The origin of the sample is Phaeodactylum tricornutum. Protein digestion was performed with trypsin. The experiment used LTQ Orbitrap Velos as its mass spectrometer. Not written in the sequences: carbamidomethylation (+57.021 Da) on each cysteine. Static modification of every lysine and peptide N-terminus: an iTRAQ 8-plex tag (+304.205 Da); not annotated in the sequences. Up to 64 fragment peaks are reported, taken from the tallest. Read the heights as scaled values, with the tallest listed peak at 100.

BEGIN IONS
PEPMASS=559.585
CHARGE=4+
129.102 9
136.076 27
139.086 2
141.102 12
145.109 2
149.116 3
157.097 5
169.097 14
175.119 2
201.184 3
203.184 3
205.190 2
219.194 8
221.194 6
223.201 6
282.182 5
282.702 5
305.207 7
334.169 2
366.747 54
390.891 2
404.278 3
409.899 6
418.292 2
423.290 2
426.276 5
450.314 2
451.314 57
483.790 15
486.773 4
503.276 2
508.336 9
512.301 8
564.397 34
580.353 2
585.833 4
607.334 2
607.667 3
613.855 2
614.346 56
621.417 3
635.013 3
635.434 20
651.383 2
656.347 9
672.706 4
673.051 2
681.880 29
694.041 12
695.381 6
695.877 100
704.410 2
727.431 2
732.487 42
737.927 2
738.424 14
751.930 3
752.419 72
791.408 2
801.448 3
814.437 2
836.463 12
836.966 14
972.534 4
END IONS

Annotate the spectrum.
immonium Y 136.076
int. PA-CO 141.102
int. PA 169.097
y2^2 282.702
y4^2 366.747
y5^2 423.290
b2^2 426.276
y1 451.314
b3^2 483.790
b4^2 512.301
y2 564.397
b5^2 585.833
b6^2 614.346
y3 635.434
b7^2 695.877
y4 732.487
b8^2 752.419
b10^2 836.463
b10^2 13C 836.966

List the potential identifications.
NKN(+0.98)GFGYLPALK
Conf.: near certain

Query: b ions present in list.
b2, b3, b4, b5, b6, b7, b8 and b10.